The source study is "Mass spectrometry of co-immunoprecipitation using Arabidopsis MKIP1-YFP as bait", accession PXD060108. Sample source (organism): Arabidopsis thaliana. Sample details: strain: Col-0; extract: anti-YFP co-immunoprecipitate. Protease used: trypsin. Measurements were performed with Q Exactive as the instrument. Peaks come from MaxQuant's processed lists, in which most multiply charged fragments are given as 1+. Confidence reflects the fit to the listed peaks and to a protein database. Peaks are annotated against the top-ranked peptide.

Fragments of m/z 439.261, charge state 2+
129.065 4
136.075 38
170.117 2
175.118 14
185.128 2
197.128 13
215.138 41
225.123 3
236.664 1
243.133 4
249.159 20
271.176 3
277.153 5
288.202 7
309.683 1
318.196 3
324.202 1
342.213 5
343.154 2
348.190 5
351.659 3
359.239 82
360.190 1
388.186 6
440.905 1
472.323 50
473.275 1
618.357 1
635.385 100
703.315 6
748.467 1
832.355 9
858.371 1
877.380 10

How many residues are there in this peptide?
7 amino acid residues.

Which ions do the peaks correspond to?
y1+ +R at 175.118, y2+ +L at 288.202, y3+ +A at 359.239, y4+ +I at 472.323, y4++ at 236.664, y5+ +Y at 635.385, y5++ at 318.196, y6+ +I at 748.467, b2+ +EI at 243.133, y2-NH3+ at 271.176, y3-NH3+ at 342.213, y5-NH3+ at 618.357, y5-NH3++ at 309.683, b2-H2O+ at 225.123, b3-H2O+ at 388.186, a2+ at 215.138, internal IA at 185.128, internal IY-CO at 249.159, internal IY at 277.153, internal YIA at 348.190, imm. Y at 136.075

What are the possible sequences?
EIYIALR (99%)

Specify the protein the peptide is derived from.
Phospholipase A1-IIdelta (At2g42690, Q9SJI7), residues 130 to 136; the same sequence is also encoded elsewhere (other genes: 1).